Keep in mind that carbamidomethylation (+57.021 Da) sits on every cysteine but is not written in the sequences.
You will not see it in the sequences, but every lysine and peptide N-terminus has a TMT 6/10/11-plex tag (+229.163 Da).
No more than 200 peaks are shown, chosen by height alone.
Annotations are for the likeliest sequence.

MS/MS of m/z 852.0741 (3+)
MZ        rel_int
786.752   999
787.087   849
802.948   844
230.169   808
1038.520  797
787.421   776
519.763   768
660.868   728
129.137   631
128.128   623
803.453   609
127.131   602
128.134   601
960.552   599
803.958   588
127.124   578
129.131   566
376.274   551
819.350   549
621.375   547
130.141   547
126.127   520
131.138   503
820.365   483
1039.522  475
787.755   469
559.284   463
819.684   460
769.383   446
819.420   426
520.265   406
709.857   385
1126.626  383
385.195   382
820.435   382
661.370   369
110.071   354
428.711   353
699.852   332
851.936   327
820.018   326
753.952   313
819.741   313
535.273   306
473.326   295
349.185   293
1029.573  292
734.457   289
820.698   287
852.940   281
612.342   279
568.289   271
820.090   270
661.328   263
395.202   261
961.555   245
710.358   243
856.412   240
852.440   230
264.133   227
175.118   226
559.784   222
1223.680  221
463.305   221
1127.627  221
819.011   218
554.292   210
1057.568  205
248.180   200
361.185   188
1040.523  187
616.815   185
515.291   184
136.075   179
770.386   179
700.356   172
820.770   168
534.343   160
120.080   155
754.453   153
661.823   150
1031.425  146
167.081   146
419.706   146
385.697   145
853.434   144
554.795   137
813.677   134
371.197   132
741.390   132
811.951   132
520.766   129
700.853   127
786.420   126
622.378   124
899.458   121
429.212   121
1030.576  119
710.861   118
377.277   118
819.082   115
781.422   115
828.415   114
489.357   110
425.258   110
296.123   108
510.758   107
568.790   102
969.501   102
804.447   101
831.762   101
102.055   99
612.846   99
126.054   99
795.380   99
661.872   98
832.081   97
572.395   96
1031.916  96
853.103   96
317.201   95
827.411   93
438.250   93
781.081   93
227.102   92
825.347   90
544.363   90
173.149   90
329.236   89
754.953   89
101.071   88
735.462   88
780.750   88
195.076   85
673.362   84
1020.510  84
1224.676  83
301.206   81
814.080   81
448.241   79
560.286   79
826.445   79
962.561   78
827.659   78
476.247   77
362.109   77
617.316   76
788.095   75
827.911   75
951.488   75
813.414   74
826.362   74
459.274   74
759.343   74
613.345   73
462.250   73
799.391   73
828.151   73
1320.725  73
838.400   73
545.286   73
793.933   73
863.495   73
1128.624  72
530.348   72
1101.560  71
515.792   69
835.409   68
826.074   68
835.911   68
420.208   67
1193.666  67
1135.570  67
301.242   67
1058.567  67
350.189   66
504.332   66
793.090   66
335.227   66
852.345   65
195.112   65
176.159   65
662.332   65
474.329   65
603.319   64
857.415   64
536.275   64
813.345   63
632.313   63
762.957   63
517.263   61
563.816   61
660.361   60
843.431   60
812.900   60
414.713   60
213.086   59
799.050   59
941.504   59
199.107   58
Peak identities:
376.27  y1 +K
463.31  y2 +S
534.34  y3 +A
621.38  y4 +S
734.46  y5 +I
863.50  y6 +E
960.55  y7 +P
661.33  y10^2 +PPS(ph)
709.86  y11^2 +P
317.20  b1 +S
448.24  b2 +M
535.27  b3 +S
769.38  b5 +PH
385.20  b5^2
856.41  b6 +S
428.71  b6^2
969.50  b7 +I
1029.57  y8-98
515.29  y8-98^2
1126.63  y9-98
563.82  y9-98^2
1223.68  y10-98
612.34  y10-98^2
1320.73  y11-98
660.87  y11-98^2
517.26  b3-18
838.40  b6-18
419.71  b6-18^2
951.49  b7-18
476.25  b7-18^2
1038.52  b8-98
519.76  b8-98^2
1135.57  b9-98
568.29  b9-98^2
616.82  b10-98^2
741.39  a5
828.42  a6
941.50  a7
195.11  int. PP
199.11  int. PE-28
227.10  int. PE
362.11  int. S(ph)PP
102.06  E immonium
110.07  H immonium
230.17  whole tag
126.13  reporter ion
127.12  reporter ion
127.13  reporter ion
128.13  reporter ion
128.13  reporter ion
129.13  reporter ion
129.14  reporter ion
130.14  reporter ion
131.14  reporter ion
377.28  y1 isotope
385.70  b5^2 isotope
420.21  b6-18^2 isotope
429.21  b6^2 isotope
515.79  y8-98^2 isotope
520.27  b8-98^2 isotope
520.77  b8-98^2 2nd isotope
536.28  b3 isotope
568.79  b9-98^2 isotope
612.85  y10-98^2 isotope
613.35  y10-98^2 2nd isotope
617.32  b10-98^2 isotope
622.38  y4 isotope
661.37  y11-98^2 isotope
661.87  y11-98^2 2nd isotope
710.36  y11^2 isotope
710.86  y11^2 2nd isotope
735.46  y5 isotope
770.39  b5 isotope
857.42  b6 isotope
961.56  y7 isotope
962.56  y7 2nd isotope
1030.58  y8-98 isotope
1039.52  b8-98 isotope
1040.52  b8-98 2nd isotope
1127.63  y9-98 isotope
1128.62  y9-98 2nd isotope
1224.68  y10-98 isotope
Candidate: SMSPHSIS(ph)PPPS(ph)PEISASK
ID confidence: very strong, 98%
Formula: C99[13C]8H176N24[15N]2O39P2S; Cleavages seen: 15 of 18; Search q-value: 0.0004; From protein: Dematin (dmtn, A0AB40E6V5); Organism: Danio rerio; Neutral mass: 2553.200 Da; Order not shown by the fragments: P4-H5, P10-S12

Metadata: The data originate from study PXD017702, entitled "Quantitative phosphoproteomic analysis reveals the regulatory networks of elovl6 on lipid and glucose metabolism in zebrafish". Sampled organism(s): Danio rerio. The sample: material: liver; extract: IMAC phosphopeptide enrichment; tmt mix: wild type and elovl6 knockout livers. Proteins were digested with trypsin. Mass spectrometer: Q Exactive Plus. Fragmentation method: HCD.